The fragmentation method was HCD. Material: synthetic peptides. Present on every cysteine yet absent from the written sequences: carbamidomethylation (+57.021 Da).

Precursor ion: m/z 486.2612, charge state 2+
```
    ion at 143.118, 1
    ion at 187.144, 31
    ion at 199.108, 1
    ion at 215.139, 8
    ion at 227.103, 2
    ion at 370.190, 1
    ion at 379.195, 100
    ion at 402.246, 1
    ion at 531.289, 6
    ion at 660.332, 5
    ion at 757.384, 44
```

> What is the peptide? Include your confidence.
TIPEEQVR
ID confidence: 0.99
Not ruled out: nothing close

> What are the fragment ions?
402.246 (y3) | 531.289 (y4) | 660.332 (y5) | 757.384 (y6) | 379.195 (y6 2+) | 215.139 (b2) | 370.190 (y6-H2O 2+) | 187.144 (a2) | 199.108 (int. PE-CO) | 227.103 (int. PE)